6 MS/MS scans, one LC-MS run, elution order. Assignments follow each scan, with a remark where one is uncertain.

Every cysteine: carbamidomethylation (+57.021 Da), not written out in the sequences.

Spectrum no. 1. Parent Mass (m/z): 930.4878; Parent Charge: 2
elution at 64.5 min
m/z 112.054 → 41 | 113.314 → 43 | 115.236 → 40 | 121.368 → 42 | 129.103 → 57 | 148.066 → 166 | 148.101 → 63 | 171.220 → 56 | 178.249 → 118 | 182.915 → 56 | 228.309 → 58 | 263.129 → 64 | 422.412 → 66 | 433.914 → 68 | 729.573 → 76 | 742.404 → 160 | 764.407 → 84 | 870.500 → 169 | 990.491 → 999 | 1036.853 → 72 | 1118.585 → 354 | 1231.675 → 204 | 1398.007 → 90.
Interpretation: KEIEELKPEIASSGSSR
Match confidence: 60%
Close rivals: -
Ion assignments: {"y10": 990.49, "y11": 1118.59, "y12": 1231.68, "b6": 742.40, "b7": 870.50}

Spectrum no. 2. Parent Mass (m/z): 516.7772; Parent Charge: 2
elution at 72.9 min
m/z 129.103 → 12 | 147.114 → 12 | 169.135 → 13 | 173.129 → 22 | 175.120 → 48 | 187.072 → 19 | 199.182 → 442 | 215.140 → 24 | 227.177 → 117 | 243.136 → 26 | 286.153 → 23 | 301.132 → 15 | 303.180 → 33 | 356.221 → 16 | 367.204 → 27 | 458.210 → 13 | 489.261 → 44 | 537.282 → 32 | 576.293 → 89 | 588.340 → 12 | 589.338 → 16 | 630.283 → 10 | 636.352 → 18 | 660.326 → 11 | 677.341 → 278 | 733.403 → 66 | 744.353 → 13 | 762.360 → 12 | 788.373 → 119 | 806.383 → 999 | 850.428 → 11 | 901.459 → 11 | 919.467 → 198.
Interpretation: IIETSWQR
Match confidence: 99%
Close rivals: -
Modifications: none | Theoretical neutral mass: 1031.5400 Da | Intensity explained: 88%
Ion assignments: {"y1": 175.12, "y2": 303.18, "y3": 489.26, "y4": 576.29, "y5": 677.34, "y6": 806.38, "y7": 919.47, "b2": 227.18, "b3": 356.22, "y2-NH3": 286.15, "y6-H2O": 788.37, "y7-H2O": 901.46, "a2": 199.18, "internal IE-CO": 215.14, "internal IE": 243.14}

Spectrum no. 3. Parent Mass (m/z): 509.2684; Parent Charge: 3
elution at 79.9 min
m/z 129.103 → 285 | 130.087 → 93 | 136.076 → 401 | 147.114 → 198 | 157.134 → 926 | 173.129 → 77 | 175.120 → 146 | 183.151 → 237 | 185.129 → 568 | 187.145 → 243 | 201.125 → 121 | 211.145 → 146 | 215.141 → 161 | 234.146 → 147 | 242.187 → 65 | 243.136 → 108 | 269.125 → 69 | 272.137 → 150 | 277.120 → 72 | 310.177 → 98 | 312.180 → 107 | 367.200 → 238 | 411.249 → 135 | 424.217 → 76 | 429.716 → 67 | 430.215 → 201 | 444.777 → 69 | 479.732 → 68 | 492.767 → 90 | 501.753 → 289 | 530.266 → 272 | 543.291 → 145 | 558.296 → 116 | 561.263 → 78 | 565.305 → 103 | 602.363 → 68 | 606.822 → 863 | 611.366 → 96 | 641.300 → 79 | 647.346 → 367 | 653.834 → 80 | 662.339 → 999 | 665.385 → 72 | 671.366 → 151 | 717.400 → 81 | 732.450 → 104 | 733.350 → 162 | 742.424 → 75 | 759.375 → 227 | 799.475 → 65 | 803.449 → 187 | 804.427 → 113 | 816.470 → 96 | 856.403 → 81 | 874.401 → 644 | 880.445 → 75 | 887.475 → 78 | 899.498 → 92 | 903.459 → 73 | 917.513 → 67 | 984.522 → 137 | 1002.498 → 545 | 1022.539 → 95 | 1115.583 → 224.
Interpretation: ALEPLKDTQYGYK
Match confidence: 99%
Close rivals: -
Modifications: none | Theoretical neutral mass: 1524.7824 Da | Intensity explained: 63%
Ion assignments: {"y1": 147.11, "y2": 310.18, "y3": 367.20, "y4": 530.27, "y6": 759.38, "y7": 874.40, "y8": 1002.50, "y8++": 501.75, "y9": 1115.58, "y9++": 558.30, "y10++": 606.82, "b2": 185.13, "y1-H2O": 129.10, "y1-NH3": 130.09, "y5-NH3": 641.30, "y11-H2O++": 662.34, "a2": 157.13, "internal PL-CO": 183.15, "internal PL": 211.15, "internal LE-CO": 215.14, "internal LK": 242.19, "internal LE": 243.14, "immonium Y": 136.08}

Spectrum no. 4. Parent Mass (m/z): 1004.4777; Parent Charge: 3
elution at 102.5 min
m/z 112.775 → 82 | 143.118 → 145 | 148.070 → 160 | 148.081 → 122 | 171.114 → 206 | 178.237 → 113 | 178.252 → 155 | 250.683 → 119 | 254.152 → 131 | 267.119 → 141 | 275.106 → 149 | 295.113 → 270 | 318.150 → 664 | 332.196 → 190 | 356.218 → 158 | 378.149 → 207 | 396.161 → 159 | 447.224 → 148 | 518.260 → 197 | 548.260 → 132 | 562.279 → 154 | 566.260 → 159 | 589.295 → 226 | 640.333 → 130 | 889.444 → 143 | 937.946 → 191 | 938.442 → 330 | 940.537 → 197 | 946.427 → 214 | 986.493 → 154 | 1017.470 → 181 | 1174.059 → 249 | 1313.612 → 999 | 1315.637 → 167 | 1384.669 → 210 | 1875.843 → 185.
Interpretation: AVM[+15.9949]FTVEITEPHQQAPGAAANQDAADNAK
Match confidence: 90%
Close rivals: -
Modifications: oxidation on M3 | Theoretical neutral mass: 3010.4091 Da | Intensity explained: 71%
Ion assignments: {"y3": 332.20, "y4": 447.22, "y5": 518.26, "y6": 589.30, "y9": 946.43, "y10": 1017.47, "y14": 1313.61, "y15": 1384.67, "y19++": 937.95, "y23++": 1174.06, "b2": 171.11, "b3": 318.15, "b3-CH4SO": 254.15, "b5-H2O": 548.26, "a2": 143.12, "internal M[+15.9949]F-CO": 267.12, "internal M[+15.9949]F": 295.11, "internal M[+15.9949]FT-H2O": 378.15, "internal M[+15.9949]FT": 396.16, "internal PHQQA": 562.28, "y19++ isotope": 938.44}

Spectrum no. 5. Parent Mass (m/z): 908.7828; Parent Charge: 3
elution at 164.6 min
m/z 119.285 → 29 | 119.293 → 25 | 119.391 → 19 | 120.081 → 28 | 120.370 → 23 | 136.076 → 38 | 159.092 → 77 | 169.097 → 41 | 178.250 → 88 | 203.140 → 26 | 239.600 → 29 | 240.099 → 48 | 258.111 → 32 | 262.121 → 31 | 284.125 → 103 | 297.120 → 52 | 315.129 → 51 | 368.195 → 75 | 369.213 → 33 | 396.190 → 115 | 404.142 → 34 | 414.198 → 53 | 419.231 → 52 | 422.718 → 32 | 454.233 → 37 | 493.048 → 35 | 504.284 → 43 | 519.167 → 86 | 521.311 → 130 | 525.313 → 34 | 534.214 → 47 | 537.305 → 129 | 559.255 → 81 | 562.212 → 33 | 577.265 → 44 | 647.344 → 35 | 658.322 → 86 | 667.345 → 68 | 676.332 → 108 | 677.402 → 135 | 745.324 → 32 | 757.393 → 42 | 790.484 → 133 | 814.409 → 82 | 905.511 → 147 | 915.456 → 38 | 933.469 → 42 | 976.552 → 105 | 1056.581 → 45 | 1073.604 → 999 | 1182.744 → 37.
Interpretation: EQGVYVVSACGWDSIPADLGVNFLK
Match confidence: 99%
Close rivals: -
Modifications: only the fixed ones | Theoretical neutral mass: 2723.3265 Da | Intensity explained: 81%
Ion assignments: {"y4": 521.31, "y6": 677.40, "y7": 790.48, "y8": 905.51, "y9": 976.55, "y10": 1073.60, "y10++": 537.31, "b2": 258.11, "b3": 315.13, "b4": 414.20, "b5": 577.27, "b6": 676.33, "b9": 933.47, "y4-NH3": 504.28, "y10-NH3": 1056.58, "b2-H2O": 240.10, "b3-H2O": 297.12, "b4-H2O": 396.19, "b5-H2O": 559.26, "b6-H2O": 658.32, "b7-H2O": 757.39, "b9-H2O": 915.46, "internal PA": 169.10, "internal NF": 262.12, "internal PAD": 284.13, "internal SIPA": 369.21, "internal CGW": 404.14, "internal GVYV": 419.23, "internal PADLG": 454.23, "internal CGWD": 519.17, "immonium F": 120.08, "immonium Y": 136.08, "immonium W": 159.09}

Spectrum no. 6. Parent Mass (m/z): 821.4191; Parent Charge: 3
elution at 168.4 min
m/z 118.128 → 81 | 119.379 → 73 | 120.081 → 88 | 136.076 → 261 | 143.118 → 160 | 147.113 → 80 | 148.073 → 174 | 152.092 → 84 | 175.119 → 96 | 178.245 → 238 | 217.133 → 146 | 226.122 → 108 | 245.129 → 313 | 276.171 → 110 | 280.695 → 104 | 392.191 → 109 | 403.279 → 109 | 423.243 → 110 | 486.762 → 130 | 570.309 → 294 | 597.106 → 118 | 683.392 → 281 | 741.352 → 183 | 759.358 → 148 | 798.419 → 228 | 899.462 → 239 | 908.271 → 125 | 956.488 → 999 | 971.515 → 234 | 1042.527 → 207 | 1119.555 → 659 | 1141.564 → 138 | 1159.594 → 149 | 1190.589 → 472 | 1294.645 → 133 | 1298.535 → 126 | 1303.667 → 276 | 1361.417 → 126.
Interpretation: TSPSGLESTSLVLAYGTDLFFTR
Match confidence: 99%
Close rivals: -
Modifications: none | Theoretical neutral mass: 2461.2377 Da | Intensity explained: 60%
Ion assignments: {"y1": 175.12, "y2": 276.17, "y3": 423.24, "y4": 570.31, "y5": 683.39, "y6": 798.42, "y7": 899.46, "y8": 956.49, "y9": 1119.56, "y10": 1190.59, "y11": 1303.67, "b8": 759.36, "b12": 1159.59, "b8-H2O": 741.35, "immonium F": 120.08, "immonium Y": 136.08}

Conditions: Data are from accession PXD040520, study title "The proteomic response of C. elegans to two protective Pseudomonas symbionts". Source organism: Caenorhabditis elegans. Conditions of this sample: material: whole body; genotype: wild type; treatment: Pseudomonas lurida MYb11; time: 12 h post L4 (young adult); medium: peptone-free medium plates. Digestion enzyme: trypsin. Instrument: Orbitrap Fusion Lumos, HCD.